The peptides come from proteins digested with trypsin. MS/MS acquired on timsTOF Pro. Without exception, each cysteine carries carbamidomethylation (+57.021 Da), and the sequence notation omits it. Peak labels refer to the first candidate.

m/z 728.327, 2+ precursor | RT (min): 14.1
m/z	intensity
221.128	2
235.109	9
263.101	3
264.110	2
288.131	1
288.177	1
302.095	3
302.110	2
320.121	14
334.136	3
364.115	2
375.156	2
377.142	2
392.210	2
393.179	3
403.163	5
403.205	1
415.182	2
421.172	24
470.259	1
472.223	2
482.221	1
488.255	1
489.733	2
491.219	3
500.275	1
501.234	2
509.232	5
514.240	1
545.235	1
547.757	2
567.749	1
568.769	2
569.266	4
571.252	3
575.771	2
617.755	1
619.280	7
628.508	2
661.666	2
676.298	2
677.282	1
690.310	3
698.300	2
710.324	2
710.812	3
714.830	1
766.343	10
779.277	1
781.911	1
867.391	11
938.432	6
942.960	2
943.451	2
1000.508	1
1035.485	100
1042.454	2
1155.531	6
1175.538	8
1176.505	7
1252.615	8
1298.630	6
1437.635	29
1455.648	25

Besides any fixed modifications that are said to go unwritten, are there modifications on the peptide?
None to report.

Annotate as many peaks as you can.
y_4 = 491.219; y_5 = 619.280; y_6 = 766.343; y_7 = 867.391; y_8 = 938.432; y_9 = 1035.485; y_10++ = 568.769; b_2 = 263.101; b_3 = 320.121; b_4 = 421.172; b_7 = 690.310; y_9-H2O++ = 509.232; y_11-H2O = 1175.538; b_3-H2O = 302.110; b_4-H2O = 403.163; b_6-H2O = 571.252; b_11-H2O = 1176.505; a_2 = 235.109; a_4 = 393.179; prec = 1455.648

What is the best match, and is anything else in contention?
DFGTPATFQDNSR 99%

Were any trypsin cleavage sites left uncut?
There are none.

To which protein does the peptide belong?
Outer membrane autotransporter barrel domain protein (Amuc_0687, B2UPY9), residues 581 to 593.

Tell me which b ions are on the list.
b2, b3, b4 and b7.

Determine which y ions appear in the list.
y4, y5, y6, y7, y8, y9 and y10.